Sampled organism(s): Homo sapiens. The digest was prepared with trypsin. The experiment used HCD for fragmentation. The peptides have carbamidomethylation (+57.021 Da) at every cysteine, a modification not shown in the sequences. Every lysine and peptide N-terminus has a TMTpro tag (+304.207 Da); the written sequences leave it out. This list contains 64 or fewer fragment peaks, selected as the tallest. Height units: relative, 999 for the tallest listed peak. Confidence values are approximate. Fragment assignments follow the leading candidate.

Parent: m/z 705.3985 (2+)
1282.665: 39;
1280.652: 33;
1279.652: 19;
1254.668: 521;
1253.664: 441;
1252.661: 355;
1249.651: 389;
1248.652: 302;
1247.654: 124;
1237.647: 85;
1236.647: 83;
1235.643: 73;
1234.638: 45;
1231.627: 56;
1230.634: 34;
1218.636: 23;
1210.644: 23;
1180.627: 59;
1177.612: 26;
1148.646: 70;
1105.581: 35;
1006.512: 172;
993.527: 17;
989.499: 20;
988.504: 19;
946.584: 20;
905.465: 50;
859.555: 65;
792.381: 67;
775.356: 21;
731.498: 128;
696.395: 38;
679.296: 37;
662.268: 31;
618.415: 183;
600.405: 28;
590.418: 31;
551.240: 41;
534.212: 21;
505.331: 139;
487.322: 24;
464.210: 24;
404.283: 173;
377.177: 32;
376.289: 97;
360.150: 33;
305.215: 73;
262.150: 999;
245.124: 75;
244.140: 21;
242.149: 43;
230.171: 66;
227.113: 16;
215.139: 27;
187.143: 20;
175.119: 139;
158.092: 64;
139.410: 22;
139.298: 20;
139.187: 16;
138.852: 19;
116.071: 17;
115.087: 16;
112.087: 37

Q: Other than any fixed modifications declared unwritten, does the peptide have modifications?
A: Negative.

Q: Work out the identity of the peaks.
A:
- y1, 175.119
- y2, 262.150
- y3, 377.177
- y4, 464.210
- y5, 551.240
- y6, 679.296
- y7, 792.381
- y8, 905.465
- y9, 1006.512
- b1, 404.283
- b2, 505.331
- b3, 618.415
- b4, 731.498
- b5, 859.555
- b6, 946.584
- b8, 1148.646
- y1-NH3, 158.092
- y2-H2O, 244.140
- y2-NH3, 245.124
- y3-NH3, 360.150
- y5-NH3, 534.212
- y6-NH3, 662.268
- y7-NH3, 775.356
- y9-H2O, 988.504
- b2-H2O, 487.322
- b3-H2O, 600.405
- a1, 376.289
- a3, 590.418
- p-H2O(2+), 696.395
- int(TI-CO), 187.143
- int(TI), 215.139
- int(LQ), 242.149
- Imm-R-NH3, 112.087
- whole tag, 305.215
- y9-H2O iso1, 989.499

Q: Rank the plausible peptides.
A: VTILQSSDSR
Confidence in the match: 0.99

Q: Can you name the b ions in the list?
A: b1, b2, b3, b4, b5, b6 and b8.

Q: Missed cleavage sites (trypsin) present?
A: Zero missed sites.

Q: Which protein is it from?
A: Cip1-interacting zinc finger protein (CIZ1, Q9ULV3), residues 550 to 559.